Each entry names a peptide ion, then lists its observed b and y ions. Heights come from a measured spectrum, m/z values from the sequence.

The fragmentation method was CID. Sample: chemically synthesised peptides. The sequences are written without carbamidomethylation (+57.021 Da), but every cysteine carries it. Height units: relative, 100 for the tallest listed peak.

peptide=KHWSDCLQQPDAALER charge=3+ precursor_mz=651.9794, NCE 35
209.126 1 y3(2+)
266.161 4 b2
270.140 2 b4(2+)
280.164 1 y5(2+)
304.162 1 y2
386.203 22 y7(2+)
407.669 1 b6(2+)
417.246 5 y3
450.233 5 y8(2+)
452.240 4 b3
464.211 5 b7(2+)
488.283 4 y4
514.262 7 y9(2+)
528.240 29 b8(2+)
539.273 3 b4
559.320 6 y5
570.804 2 y10(2+)
592.269 100 b9(2+)
640.796 8 b10(2+)
654.299 1 b5
674.347 4 y6
698.309 4 b11(2+)
708.333 1 y12(2+)
733.828 3 b12(2+)
751.849 2 y13(2+)
769.346 2 b13(2+)
771.400 83 y7
814.330 1 b6
825.888 1 b14(2+)
844.888 10 y14(2+)
890.410 2 b15(2+)
899.458 17 y8
913.418 3 y15(2+)
927.414 6 b7
1027.517 3 y9
1055.473 7 b8
1140.601 1 y10
1183.531 8 b9

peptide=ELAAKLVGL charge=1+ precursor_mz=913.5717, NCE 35
288.192 1 y3
314.171 2 b3
385.208 6 b4
401.276 1 y4
513.303 10 b5
529.371 6 y5
600.408 5 y6
626.387 39 b6
671.445 4 y7
725.456 100 b7
782.477 24 b8
784.529 2 y8

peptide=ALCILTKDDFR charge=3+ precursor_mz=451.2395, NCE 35
175.119 1 y1
185.128 10 b2
219.111 1 y3(2+)
276.624 1 y4(2+)
322.187 16 y2
340.672 2 y5(2+)
345.159 5 b3
391.196 5 y6(2+)
400.739 2 b7(2+)
437.214 2 y3
458.243 1 b4
458.252 1 b8(2+)
504.280 15 y8(2+)
515.766 8 b9(2+)
552.241 4 y4
571.327 2 b5
584.295 100 y9(2+)
589.300 1 b10(2+)
640.837 10 y10(2+)
672.375 1 b6
680.336 1 y5
781.384 1 y6
800.470 1 b7
894.468 1 y7
915.497 1 b8
1030.524 1 b9

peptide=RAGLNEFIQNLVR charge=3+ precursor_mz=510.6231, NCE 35
175.119 13 y1
194.139 1 y3(2+)
228.146 5 b2
251.161 4 y4(2+)
274.187 16 y2
285.167 6 b3
315.190 8 y5(2+)
321.172 4 b6(2+)
371.732 24 y6(2+)
387.271 14 y3
394.706 19 b7(2+)
398.251 40 b4
445.266 23 y7(2+)
451.248 47 b8(2+)
501.314 100 y4
512.294 1 b5
515.277 5 b9(2+)
572.299 11 b10(2+)
623.351 7 y10(2+)
628.841 18 b11(2+)
629.373 58 y5
641.337 17 b6
651.862 25 y11(2+)
678.375 29 b12(2+)
687.380 14 y12(2+)
742.457 16 y6
788.405 18 b7
889.525 3 y7
901.489 5 b8
1018.568 1 y8
1029.548 1 b9

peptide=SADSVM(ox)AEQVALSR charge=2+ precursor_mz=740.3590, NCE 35
262.151 30 y2
274.103 6 b3
361.135 6 b4
375.235 46 y3
401.725 1 y7(2+)
437.243 1 y8(2+)
446.272 63 y4
460.204 13 b5
510.761 4 y9(2+)
545.341 25 y5
560.295 6 y10(2+)
603.811 9 y11(2+)
607.239 12 b6
661.324 24 y12(2+)
673.399 29 y6
678.276 11 b7
696.843 3 y13(2+)
802.442 34 y7
807.319 11 b8
873.479 52 y8
935.378 14 b9
1020.514 100 y9
1034.446 41 b10
1105.483 35 b11
1119.583 13 y10
1206.615 9 y11
1218.567 38 b12
1305.599 9 b13
1321.642 2 y12

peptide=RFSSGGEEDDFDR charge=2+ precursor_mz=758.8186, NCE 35
290.146 1 y2
304.177 2 b2
361.167 1 b7(2+)
391.209 2 b3
437.214 67 y3
463.180 1 y7(2+)
478.241 3 b4
483.202 1 b9(2+)
520.202 1 y9(2+)
535.262 6 b5
552.241 60 y4
563.718 1 y10(2+)
592.284 2 b6
607.234 1 y11(2+)
614.249 1 b11(2+)
667.268 14 y5
671.763 1 b12(2+)
680.768 1 y12(2+)
721.326 21 b7
796.311 13 y6
850.369 18 b8
925.353 1 y7
965.396 75 b9
982.375 4 y8
1039.396 4 y9
1080.423 100 b10
1126.428 4 y10
1213.460 5 y11
1227.491 7 b11
1342.518 56 b12
1360.529 13 y12

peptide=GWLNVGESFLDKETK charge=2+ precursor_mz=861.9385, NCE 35
244.108 3 b2
248.160 2 y2
357.192 4 b3
377.203 4 y3
471.235 3 b4
484.258 1 y8(2+)
505.298 19 y4
548.780 1 y9(2+)
570.303 12 b5
577.290 2 y10(2+)
620.325 9 y5
626.825 5 y11(2+)
627.325 5 b6
683.846 24 y12(2+)
733.409 8 y6
738.362 2 b13(2+)
740.388 41 y13(2+)
756.367 6 b7
788.886 3 b14(2+)
833.428 6 y14(2+)
843.400 10 b8
880.477 8 y7
967.509 27 y8
990.468 2 b9
1096.552 11 y9
1103.552 4 b10
1153.573 100 y10
1218.579 14 b11
1252.642 20 y11
1346.674 5 b12
1366.685 18 y12
1475.717 17 b13
1479.769 5 y13
1576.764 5 b14

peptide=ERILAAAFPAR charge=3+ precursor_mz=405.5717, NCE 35
172.108 8 y3(2+)
175.119 1 y1
200.121 1 b3(2+)
245.642 23 y4(2+)
246.156 23 y2
256.663 1 b4(2+)
281.161 11 y5(2+)
286.151 1 b2
292.182 2 b5(2+)
316.679 10 y6(2+)
327.700 15 b6(2+)
343.209 85 y3
352.198 3 y7(2+)
363.219 62 b7(2+)
399.235 8 b3
408.740 1 y8(2+)
436.753 100 b8(2+)
465.282 1 y9(2+)
485.279 2 b9(2+)
490.277 57 y4
512.319 3 b4
520.798 1 b10(2+)
543.333 1 y10(2+)
561.314 16 y5
583.356 9 b5
632.352 3 y6
654.393 15 b6
703.389 1 y7
725.430 23 b7
872.499 3 b8

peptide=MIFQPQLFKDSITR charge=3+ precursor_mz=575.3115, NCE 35
175.119 1 y1
195.129 1 y3(2+)
245.132 7 b2
276.167 1 y2
360.206 1 y6(2+)
389.251 1 y3
392.200 1 b3
433.740 1 y7(2+)
476.283 1 y4
490.282 1 y8(2+)
520.259 2 b4
554.311 1 y9(2+)
567.312 1 b9(2+)
591.310 1 y5
602.838 16 y10(2+)
617.312 1 b5
624.826 1 b10(2+)
666.867 6 y11(2+)
668.342 1 b11(2+)
719.405 1 y6
740.401 100 y12(2+)
775.408 1 b13(2+)
796.943 10 y13(2+)
858.454 1 b7
866.473 1 y7
979.557 1 y8
1005.523 1 b8
1204.668 1 y10
1335.677 1 b11

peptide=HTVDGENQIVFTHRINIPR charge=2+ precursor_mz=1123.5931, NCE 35
385.256 1 y3
453.209 1 b4
497.733 1 b9(2+)
499.299 1 y4
510.231 1 b5
612.383 2 y5
626.867 1 y10(2+)
639.273 1 b6
683.409 1 y11(2+)
747.439 1 y12(2+)
753.316 1 b7
768.484 1 y6
804.460 9 y13(2+)
817.905 1 b14(2+)
868.981 1 y14(2+)
874.447 1 b15(2+)
881.375 1 b8
897.492 100 y15(2+)
905.543 2 y7
931.469 2 b16(2+)
955.006 2 y16(2+)
988.011 3 b17(2+)
994.459 1 b9
1004.540 1 y17(2+)
1006.590 1 y8
1036.537 1 b18(2+)
1055.064 1 y18(2+)
1093.527 7 b10

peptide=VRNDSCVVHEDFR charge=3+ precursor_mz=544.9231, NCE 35
175.119 3 y1
219.111 1 y3(2+)
243.127 2 b4(2+)
256.177 2 b2
322.187 64 y2
352.162 6 y5(2+)
366.658 2 b6(2+)
370.220 2 b3
401.696 4 y6(2+)
416.193 5 b7(2+)
437.214 5 y3
451.230 3 y7(2+)
485.247 12 b4
531.245 1 y8(2+)
534.256 10 b9(2+)
566.257 7 y4
572.279 2 b5
574.761 5 y9(2+)
598.777 4 b10(2+)
632.275 2 y10(2+)
656.291 100 b11(2+)
689.296 3 y11(2+)
703.316 15 y5
729.825 2 b12(2+)
732.309 6 b6
767.347 1 y12(2+)
802.384 5 y6
831.378 8 b7
901.453 1 y7
930.446 10 b8
1061.483 1 y8
1067.505 1 b9